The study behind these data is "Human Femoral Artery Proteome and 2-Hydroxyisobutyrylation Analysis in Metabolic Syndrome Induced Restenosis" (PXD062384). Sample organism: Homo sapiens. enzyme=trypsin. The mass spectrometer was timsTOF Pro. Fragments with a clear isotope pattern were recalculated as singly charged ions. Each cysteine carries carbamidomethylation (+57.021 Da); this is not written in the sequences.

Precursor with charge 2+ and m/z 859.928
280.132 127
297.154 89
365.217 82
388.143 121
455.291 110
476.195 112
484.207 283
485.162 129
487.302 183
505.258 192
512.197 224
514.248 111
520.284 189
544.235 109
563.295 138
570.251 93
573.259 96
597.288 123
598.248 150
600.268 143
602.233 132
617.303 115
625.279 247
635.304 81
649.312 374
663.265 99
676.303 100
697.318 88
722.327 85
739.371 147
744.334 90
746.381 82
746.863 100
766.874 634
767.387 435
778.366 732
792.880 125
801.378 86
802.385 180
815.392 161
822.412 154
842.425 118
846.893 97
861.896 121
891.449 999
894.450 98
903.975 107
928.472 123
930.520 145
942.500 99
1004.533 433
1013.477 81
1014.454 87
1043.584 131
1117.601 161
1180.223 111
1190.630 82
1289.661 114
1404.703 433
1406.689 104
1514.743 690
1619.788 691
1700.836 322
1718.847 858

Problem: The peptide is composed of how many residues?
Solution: Residue count: 15.

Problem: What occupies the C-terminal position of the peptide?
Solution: Lysine, K.

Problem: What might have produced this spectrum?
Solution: VSQN(deam)GDILIEEMIEK (almost certain)

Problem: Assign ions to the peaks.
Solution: 520.284 y4, 649.312 y5, 778.366 y6, 891.449 y7, 1004.533 y8, 1117.601 y9, 1289.661 y11, 1404.703 y12, 766.874 y13++, 1619.788 y14, 602.233 b6, 1514.743 y13-H2O, 801.378 y14-H2O++, 297.154 b3-H2O, 697.318 b7-H2O, 1718.847 precursor, 388.143 int. SQN(deam)G

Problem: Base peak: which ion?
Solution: At m/z 891.449: y7, corresponding to the last 7 residues (IEEMIEK), charge 1+.